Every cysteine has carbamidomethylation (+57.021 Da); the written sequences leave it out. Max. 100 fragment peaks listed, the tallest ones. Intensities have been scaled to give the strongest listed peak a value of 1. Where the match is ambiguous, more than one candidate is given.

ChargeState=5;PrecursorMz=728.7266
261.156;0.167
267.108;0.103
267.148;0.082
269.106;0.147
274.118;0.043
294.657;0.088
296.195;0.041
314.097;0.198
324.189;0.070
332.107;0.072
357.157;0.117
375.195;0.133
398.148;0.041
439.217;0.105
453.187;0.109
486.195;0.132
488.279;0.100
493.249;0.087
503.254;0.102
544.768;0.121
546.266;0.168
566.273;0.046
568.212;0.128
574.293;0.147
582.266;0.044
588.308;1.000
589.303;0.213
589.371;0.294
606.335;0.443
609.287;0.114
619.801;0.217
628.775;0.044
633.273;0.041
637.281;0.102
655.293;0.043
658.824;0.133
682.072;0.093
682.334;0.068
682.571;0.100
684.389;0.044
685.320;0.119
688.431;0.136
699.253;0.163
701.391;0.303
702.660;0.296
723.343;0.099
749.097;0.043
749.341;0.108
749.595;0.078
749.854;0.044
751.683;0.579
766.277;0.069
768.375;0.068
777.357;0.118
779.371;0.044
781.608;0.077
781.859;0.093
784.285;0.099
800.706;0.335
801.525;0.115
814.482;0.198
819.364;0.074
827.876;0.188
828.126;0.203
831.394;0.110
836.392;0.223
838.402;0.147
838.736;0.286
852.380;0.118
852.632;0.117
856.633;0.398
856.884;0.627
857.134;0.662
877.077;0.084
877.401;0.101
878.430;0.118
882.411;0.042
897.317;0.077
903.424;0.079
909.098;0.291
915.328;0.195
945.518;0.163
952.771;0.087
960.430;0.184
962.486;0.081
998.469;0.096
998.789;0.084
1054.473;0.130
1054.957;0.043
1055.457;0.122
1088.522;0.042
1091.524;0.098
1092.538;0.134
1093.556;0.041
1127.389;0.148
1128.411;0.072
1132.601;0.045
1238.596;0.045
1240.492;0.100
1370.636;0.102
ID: DTDWEHMPDLFFYRDPEEVEKEEQAQNNK
Confidence: 99%
Modified residues: none; Formula: C159H227N41O56S; Mass error: +1.9 ppm; Matched intensity: 35%; Cleavages seen: 19 of 28; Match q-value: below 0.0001; Measured neutral mass: 3638.597 Da
Assignments: 261.156 = y2, 314.097 = b3-H2O, 332.107 = b3, 375.195 = y3, 398.148 = internal EHM, 453.187 = internal WEH, 503.254 = y4, 544.768 = y9^2, 568.212 = internal DWEH, 574.293 = y5, 582.266 = internal FYRD, 609.287 = y10^2, 658.824 = y11^2, 685.320 = y6-NH3, 702.660 = y17^3, 723.343 = y12^2, 751.683 = y18^3, 766.277 = b6-H2O, 784.285 = b6, 800.706 = y19^3, 827.876 = y14-NH3^2, 831.394 = y7, 836.392 = y14^2, 838.402 = y20^3, 838.736 = y20^3 M+1, 897.317 = b7-H2O, 909.098 = y22^3, 915.328 = b7, 952.771 = y23^3, 960.430 = y8, 998.469 = y24^3, 1088.522 = y9, 1240.492 = b10
Further peaks fit a co-eluting peptide: HAGNLLPMQEFMILPTGASR, 3+, precursor 728.37. Ions: 493.249 = b5, 588.308 = y6, 606.335 = b6, 701.391 = y7, 945.518 = y9, 962.486 = b9, 1091.524 = b10, 1238.596 = b11

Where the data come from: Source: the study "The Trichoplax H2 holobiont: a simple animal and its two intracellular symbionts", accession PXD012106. Sample from Trichoplax sp. H2. Recorded for this sample: material: whole animals. Protease for the digest: trypsin. Fragmentation: HCD; instrument: Q Exactive.